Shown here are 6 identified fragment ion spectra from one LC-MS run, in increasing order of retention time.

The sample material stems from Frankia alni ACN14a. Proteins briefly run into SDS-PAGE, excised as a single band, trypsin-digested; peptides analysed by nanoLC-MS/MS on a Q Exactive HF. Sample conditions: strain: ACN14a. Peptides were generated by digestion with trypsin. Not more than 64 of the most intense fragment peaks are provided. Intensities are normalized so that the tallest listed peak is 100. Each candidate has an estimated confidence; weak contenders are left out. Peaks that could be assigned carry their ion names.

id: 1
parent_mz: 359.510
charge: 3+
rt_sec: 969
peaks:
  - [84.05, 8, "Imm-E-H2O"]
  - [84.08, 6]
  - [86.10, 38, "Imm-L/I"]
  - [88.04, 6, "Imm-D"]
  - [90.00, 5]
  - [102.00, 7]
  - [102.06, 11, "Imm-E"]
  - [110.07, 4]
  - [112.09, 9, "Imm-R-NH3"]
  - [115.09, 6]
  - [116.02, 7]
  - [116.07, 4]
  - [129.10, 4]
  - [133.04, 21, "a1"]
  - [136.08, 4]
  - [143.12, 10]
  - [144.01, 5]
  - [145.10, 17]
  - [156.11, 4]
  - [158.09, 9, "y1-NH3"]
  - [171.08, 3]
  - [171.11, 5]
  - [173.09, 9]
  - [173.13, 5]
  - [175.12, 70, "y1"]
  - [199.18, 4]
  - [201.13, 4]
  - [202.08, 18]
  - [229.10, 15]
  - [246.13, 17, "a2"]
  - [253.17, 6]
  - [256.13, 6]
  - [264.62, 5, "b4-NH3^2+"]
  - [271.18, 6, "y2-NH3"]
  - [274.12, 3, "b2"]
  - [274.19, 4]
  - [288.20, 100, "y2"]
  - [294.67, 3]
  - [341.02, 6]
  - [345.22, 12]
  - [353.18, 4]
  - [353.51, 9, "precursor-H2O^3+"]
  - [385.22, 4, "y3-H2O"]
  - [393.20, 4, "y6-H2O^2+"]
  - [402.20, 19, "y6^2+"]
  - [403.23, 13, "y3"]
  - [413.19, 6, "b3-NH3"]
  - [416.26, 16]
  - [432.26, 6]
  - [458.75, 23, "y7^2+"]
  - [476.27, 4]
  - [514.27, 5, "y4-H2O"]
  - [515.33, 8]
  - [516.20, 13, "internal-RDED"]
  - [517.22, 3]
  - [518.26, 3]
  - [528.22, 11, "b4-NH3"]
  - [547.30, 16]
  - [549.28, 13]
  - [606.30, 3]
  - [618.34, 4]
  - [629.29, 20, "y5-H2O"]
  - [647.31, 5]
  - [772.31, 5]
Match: C(cam)LRDEDLR
Confidence: near certain
Calculated mass: 1075.5080 Da

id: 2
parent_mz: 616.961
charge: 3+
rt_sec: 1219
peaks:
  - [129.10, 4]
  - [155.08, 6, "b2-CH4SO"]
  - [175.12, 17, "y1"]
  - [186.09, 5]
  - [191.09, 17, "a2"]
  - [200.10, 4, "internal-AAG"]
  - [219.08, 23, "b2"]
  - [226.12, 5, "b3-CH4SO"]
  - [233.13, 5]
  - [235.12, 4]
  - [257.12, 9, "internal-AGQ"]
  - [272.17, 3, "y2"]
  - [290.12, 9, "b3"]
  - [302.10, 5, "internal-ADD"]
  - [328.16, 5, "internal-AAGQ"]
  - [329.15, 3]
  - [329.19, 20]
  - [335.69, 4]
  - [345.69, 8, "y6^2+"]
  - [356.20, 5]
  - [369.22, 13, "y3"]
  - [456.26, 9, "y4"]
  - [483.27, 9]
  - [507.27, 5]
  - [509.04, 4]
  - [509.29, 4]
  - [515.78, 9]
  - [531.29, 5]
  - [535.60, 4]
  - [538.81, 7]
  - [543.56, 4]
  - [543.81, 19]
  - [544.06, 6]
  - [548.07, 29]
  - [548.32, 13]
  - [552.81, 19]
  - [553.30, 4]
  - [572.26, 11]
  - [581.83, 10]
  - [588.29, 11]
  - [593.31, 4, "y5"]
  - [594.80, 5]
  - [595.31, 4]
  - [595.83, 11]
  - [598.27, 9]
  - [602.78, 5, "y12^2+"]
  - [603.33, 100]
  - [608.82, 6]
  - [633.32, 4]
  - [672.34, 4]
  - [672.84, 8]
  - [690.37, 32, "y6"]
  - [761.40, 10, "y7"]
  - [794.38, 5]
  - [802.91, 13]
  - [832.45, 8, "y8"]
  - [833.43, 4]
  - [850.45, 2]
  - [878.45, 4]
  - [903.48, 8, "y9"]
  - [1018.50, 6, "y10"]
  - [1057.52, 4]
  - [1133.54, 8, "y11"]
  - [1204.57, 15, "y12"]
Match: M(ox)AAGQAVADDAAAPHSPPR
Confidence: near certain
Calculated mass: 1847.8584 Da

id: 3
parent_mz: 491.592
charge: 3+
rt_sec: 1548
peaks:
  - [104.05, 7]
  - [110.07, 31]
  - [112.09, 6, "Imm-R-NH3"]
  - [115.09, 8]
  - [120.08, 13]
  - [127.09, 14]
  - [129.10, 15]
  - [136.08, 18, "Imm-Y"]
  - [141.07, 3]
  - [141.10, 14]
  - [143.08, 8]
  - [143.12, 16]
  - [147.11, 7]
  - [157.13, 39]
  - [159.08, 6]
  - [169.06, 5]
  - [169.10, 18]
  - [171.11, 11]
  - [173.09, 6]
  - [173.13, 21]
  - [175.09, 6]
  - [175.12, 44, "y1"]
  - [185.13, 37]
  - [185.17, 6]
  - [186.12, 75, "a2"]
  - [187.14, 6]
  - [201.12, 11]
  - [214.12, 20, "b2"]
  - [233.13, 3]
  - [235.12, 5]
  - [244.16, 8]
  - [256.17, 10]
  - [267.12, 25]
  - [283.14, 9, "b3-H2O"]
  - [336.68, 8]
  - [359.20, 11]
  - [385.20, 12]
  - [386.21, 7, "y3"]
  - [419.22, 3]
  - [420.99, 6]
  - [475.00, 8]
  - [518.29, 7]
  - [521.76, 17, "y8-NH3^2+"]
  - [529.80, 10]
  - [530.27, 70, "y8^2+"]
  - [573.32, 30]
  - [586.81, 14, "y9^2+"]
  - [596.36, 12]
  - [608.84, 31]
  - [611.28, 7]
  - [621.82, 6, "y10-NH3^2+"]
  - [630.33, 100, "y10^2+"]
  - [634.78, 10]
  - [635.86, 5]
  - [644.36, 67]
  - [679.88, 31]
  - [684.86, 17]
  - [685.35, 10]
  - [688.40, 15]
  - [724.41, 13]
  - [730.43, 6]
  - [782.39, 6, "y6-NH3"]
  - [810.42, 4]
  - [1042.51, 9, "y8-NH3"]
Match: NVSIPYQERPNR
Confidence: very likely
Calculated mass: 1471.7532 Da

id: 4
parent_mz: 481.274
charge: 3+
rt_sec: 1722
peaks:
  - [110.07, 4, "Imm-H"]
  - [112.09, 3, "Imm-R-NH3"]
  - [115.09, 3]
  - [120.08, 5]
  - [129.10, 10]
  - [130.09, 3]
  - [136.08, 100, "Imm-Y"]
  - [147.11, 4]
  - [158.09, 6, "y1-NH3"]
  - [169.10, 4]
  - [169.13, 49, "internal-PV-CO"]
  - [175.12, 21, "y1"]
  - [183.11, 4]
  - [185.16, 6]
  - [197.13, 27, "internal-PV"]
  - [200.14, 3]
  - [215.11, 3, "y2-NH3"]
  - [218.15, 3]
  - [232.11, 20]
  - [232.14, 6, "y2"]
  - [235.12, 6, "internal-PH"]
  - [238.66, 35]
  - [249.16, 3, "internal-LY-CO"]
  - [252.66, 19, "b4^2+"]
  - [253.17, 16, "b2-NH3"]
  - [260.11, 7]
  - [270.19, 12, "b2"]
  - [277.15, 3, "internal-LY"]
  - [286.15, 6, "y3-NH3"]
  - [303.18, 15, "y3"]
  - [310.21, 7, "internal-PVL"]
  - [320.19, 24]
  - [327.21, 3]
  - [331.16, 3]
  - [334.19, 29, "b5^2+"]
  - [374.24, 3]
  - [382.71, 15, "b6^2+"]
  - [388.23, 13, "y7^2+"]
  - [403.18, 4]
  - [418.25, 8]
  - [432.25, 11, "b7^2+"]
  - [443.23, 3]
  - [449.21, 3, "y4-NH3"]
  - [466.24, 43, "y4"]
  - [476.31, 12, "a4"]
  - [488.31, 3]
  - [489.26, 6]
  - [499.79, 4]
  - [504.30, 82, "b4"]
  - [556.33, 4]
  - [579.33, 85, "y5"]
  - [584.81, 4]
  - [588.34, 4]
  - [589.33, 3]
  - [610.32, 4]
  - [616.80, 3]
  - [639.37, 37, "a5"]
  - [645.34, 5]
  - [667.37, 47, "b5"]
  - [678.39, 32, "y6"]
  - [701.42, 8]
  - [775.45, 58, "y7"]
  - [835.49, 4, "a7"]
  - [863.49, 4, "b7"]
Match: LRPHYPVLYAGR
Confidence: near certain
Calculated mass: 1440.7990 Da

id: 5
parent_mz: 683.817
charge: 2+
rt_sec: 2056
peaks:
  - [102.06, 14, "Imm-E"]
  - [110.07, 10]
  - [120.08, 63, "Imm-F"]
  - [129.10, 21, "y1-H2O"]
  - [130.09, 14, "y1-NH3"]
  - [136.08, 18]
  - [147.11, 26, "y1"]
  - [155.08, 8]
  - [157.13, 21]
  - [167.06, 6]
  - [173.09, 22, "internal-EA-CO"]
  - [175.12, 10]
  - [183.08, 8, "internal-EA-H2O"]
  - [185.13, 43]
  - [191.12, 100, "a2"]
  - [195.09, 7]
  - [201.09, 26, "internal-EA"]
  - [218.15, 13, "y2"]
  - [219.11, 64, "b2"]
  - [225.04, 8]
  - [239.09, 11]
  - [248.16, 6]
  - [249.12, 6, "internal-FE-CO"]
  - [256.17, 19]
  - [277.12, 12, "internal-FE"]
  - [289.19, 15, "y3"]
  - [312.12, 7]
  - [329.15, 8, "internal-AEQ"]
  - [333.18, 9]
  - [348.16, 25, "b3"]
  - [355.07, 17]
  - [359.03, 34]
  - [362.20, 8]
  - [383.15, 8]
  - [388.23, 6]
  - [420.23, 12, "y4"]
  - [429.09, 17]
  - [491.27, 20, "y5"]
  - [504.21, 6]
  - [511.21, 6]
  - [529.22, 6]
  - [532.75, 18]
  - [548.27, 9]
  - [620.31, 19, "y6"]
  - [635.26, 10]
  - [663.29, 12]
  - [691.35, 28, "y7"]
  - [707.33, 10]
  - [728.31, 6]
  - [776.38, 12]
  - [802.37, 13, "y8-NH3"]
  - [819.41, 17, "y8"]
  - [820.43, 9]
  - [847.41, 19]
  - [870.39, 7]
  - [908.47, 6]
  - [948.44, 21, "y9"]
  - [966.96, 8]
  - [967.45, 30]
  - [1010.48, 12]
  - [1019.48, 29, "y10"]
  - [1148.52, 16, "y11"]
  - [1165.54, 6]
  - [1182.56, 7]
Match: AFEAEQAEAMAAK
Confidence: near certain
Calculated mass: 1365.6235 Da

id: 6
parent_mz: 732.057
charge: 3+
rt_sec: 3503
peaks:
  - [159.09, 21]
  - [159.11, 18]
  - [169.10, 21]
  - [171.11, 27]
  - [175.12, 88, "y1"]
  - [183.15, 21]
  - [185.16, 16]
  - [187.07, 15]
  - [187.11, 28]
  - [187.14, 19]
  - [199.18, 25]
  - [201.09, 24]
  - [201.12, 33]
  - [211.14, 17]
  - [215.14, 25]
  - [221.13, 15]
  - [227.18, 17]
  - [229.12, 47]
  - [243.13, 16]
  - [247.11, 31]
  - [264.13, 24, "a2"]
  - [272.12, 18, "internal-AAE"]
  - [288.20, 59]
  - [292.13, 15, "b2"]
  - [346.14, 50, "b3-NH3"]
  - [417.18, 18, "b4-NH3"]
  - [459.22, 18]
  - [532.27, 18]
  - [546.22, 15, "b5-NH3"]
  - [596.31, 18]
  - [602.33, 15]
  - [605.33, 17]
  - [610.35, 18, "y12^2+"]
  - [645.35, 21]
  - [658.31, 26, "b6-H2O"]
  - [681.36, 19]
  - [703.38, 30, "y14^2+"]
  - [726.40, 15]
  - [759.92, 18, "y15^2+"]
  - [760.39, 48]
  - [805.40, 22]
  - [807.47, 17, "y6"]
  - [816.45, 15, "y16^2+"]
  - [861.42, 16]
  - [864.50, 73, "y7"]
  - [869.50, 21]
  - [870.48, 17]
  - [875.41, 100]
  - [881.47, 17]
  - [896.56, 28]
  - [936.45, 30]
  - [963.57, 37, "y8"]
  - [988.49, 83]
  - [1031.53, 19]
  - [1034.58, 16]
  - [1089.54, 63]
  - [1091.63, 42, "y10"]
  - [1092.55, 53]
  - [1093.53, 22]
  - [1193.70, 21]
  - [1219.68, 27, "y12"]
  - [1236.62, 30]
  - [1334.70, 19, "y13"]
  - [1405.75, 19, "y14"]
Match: QYAAELLADGAGAVGYLLKDR
Confidence: near certain
Calculated mass: 2193.1430 Da
Looks chimeric with: LDFTLDDIEDLR [z=2] - b2 229.12, y2 288.20, y4 532.27, y5 645.35, y7 875.41, y8 988.49, y9 1089.54, y10 1236.62